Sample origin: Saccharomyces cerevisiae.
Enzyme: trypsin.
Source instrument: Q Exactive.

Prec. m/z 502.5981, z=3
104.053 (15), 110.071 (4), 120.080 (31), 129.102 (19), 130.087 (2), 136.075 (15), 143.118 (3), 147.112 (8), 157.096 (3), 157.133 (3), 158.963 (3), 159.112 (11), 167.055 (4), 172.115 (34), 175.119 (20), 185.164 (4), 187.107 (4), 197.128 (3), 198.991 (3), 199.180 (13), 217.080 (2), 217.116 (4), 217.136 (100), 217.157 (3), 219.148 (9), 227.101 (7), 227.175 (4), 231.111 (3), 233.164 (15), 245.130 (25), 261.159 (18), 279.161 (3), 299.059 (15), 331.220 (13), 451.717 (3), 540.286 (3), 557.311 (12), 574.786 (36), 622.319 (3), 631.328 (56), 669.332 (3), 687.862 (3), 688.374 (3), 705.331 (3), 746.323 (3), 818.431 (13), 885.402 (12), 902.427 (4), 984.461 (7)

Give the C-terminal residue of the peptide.
R, that is, arginine.

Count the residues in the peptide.
Its length is 12 residues.

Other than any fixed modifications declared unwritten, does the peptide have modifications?
No, there is none to report.

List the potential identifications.
MIIFVSEEPERR 0.99

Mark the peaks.
imm. M 104.05, imm. F 120.08, VS-CO internal 159.11, y1 175.12, VS internal 187.11, II-CO internal 199.18, SE internal 217.08, a2 217.14, EP internal 227.10, II internal 227.18, IF-CO internal 233.16, b2 245.13, IF internal 261.16, y4++ 279.16, y2 331.22, y7++ 451.72, y4-NH3 540.29, y4 557.31, y9++ 574.79, y10-H2O++ 622.32, y10++ 631.33, y5-NH3 669.33, y11++ 687.86, y7-NH3 885.40, y7 902.43, y8-NH3 984.46

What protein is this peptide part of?
Polyphosphatidylinositol phosphatase INP53 (INP53, Q12271), residues 1 to 12.

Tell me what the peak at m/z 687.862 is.
m/z 687.862 is y11++: the last 11 residues (IIFVSEEPERR), charge 2+.

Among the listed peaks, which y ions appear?
y1, y2, y4, y7, y9, y10 and y11.

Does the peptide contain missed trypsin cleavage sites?
1 found, after R11.